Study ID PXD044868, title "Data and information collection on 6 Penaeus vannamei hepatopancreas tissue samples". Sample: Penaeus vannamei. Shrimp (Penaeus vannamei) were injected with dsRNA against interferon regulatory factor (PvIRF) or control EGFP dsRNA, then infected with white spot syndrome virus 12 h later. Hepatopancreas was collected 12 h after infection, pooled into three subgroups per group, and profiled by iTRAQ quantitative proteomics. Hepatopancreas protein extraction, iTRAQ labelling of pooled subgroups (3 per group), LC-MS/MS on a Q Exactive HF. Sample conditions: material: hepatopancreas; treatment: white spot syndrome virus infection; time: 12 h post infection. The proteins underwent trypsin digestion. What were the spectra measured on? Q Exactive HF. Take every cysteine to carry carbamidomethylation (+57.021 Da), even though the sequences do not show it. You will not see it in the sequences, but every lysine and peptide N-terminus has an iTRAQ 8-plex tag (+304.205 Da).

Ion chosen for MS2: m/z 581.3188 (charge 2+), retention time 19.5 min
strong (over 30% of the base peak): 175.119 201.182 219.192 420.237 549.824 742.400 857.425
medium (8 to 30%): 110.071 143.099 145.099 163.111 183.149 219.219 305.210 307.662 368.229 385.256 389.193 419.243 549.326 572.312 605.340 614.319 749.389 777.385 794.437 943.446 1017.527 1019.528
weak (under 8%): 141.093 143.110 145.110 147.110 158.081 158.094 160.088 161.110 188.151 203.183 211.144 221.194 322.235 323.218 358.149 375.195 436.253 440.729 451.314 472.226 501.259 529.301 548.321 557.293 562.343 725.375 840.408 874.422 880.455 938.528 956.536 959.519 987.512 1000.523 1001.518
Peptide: DHGYPIR [near certain]
Molecular formula: C45[13C]7H80N15[15N]O14; Precursor mass error: -1.3 ppm; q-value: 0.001
Peak annotations:
mz,ion
110.071,imm. H
158.094,y_1-NH3
175.119,y_1
183.149,internal-PI-CO
211.144,internal-PI
305.210,tag ion
358.149,internal-HGY
368.229,y_3-NH3
385.256,y_3
389.193,b_4(2+)
420.237,b_1
529.301,a_2
548.321,y_4
557.293,b_2
572.312,p-H2O(2+)
605.340,y_5
614.319,b_3
725.375,y_6-NH3
742.400,y_6
749.389,a_4
777.385,b_4
874.422,b_5
959.519,a_6
987.512,b_6